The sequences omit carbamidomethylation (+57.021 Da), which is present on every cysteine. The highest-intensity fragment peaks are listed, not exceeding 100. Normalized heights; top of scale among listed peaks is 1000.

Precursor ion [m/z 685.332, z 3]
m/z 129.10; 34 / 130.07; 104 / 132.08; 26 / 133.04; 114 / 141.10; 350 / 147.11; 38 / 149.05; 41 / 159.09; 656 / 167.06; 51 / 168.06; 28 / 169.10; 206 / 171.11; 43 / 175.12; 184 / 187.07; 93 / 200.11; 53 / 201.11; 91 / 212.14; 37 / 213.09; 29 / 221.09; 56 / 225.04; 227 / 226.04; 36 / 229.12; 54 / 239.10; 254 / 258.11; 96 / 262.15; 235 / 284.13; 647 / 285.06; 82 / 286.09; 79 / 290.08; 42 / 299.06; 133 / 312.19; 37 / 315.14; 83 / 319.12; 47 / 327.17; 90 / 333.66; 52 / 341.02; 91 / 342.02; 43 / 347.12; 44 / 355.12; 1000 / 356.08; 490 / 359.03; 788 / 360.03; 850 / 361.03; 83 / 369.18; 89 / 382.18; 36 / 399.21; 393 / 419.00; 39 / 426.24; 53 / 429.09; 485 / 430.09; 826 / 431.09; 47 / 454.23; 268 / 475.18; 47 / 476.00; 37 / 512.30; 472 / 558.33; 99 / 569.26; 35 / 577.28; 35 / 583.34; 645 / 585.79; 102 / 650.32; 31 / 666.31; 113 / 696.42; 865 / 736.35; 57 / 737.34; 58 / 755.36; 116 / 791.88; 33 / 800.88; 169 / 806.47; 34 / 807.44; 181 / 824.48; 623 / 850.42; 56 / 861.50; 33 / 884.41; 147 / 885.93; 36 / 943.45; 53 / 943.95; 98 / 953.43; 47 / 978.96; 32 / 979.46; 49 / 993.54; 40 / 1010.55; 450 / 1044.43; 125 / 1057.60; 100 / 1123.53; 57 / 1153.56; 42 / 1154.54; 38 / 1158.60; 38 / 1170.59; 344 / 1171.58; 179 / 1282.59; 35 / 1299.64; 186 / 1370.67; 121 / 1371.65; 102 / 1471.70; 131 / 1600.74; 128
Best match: PADAVETAECWQLALHSR [very high]
Modified residues: only the fixed ones
Molecular formula: C88H136N26O29S
Matched intensity: 57%
Backbone bonds with an ion: 17 of 17
Protein's organism: Brucella abortus
Observed mass: 2052.974 Da
Annotation:
- imm. C(cam), 133.04
- a_2, 141.10
- imm. W, 159.09
- b_2, 169.10
- int AV, 171.11
- y_1, 175.12
- int AD, 187.07
- y_3++, 200.11
- int VE, 229.12
- int ADA, 258.11
- y_2, 262.15
- b_3, 284.13
- int EC, 290.08
- int WQ, 315.14
- int CW-CO, 319.12
- int CW, 347.12
- y_3-NH3, 382.18
- y_3, 399.21
- a_5, 426.24
- b_5, 454.23
- int CWQ, 475.18
- y_4, 512.30
- y_9-NH3++, 577.28
- y_5, 583.34
- y_9++, 585.79
- y_10++, 650.32
- b_7-H2O, 666.31
- y_6, 696.42
- y_12++, 736.35
- b_8-H2O, 737.34
- b_8, 755.36
- y_13-H2O++, 791.88
- y_13++, 800.88
- y_7-H2O, 806.47
- y_7-NH3, 807.44
- y_7, 824.48
- y_14++, 850.42
- b_9, 884.41
- y_15++, 885.93
- y_16++, 943.45
- y_16++ isotope, 943.95
- y_17++, 978.96
- y_17++ isotope, 979.46
- y_8-NH3, 993.54
- y_8, 1010.55
- b_10, 1044.43
- y_9-NH3, 1153.56
- y_9, 1170.59
- y_10-NH3, 1282.59
- y_10, 1299.64
- y_11, 1370.67
- y_12, 1471.70
- y_13, 1600.74

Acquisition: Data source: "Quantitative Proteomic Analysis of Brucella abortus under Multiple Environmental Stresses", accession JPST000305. Taxon: Brucella abortus. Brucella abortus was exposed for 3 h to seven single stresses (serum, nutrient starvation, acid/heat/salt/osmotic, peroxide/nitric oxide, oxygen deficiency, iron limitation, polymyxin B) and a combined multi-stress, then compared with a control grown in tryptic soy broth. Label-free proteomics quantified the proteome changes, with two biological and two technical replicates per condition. Cells were washed, sonicated in lysis buffer, then proteins were reduced, alkylated and trypsin-digested in solution. Nano-LC C18, 195 min gradient, Q Exactive HF, data-dependent top-15 HCD, label-free quantification with Proteome Discoverer/SEQUEST. Conditions of this sample: strain: 104-M; material: cells. Protease used: trypsin.